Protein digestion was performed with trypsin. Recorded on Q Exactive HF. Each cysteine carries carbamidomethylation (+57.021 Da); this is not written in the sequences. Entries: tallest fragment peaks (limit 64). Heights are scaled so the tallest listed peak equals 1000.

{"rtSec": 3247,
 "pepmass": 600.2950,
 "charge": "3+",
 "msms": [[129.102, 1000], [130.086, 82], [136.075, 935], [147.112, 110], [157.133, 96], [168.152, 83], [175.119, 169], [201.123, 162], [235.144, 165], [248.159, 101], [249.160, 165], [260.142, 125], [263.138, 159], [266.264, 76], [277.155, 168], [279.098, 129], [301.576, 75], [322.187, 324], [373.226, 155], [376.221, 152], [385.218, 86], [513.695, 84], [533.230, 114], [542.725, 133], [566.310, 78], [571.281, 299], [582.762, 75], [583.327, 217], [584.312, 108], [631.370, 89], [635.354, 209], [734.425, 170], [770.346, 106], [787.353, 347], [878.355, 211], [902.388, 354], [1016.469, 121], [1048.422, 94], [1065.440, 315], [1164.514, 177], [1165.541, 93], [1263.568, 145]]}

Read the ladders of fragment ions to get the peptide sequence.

Precursor record: m/z 600.2950 | charge 3+ | neutral mass 1797.863 Da.

We read the y series from the C-terminus, starting from water plus a proton (19.018):
y1 147.112: +128.094 = K
y2 248.159: +101.047 = T
y3 385.218: +137.059 = H
y? 571.281: +186.063 = a gap that may be W, or A + D, or E + G (this step gives no order)
y? 787.353: +216.072 = a gap that may be D + T, or E + S (this step gives no order)
y? 902.388: +115.035 = D
y? 1065.440: +163.052 = Y
y? 1164.514: +99.074 = V
y? 1263.568: +99.054 = V
Between the last y ion and the whole peptide (MH+): 535.30 = residues not identified by this step

b ladder as read from the N-terminus, with a proton (1.007) as the base:
b2 260.142: +259.135 = a gap that may be K + M (this step gives no order)
b3 373.226: +113.084 = L/I
b5 635.354: +262.128 = a gap that may be V + Y (this step gives no order)
b6 734.425: +99.071 = V

From b 373.226, y 1263.568 and the neutral mass: 163.08 = Y

Together the steps give <259.135>LYVVYD<216.072><186.063>HTK, with each open stretch written as its mass. I and L are not distinguished.

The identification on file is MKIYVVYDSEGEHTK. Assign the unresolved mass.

The gap of 259.135 is MK, calculated 259.135.
The gap of 216.072 is SE, calculated 216.075.
The gap of 186.063 is GE, calculated 186.064.
Total: 1797.861 Da calculated, 1797.863 Da from the precursor.

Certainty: 0.99
Interpreted peaks: y1-H2O+ (129.102), y1-NH3+ (130.086), Imm-Y (136.075), y1+ (147.112), internal YV-CO (235.144), y2+ (248.159), internal IY-CO (249.160), b2+ (260.142), internal YV (263.138), internal IY (277.155), internal YD (279.098), b3+ (373.226), internal IYV (376.221), y3+ (385.218), y9++ (533.230), y5+ (571.281), y10++ (582.762), b5+ (635.354), b6+ (734.425), y7+ (787.353), y8+ (902.388), y9-NH3+ (1048.422), y9+ (1065.440), y10+ (1164.514), y11+ (1263.568)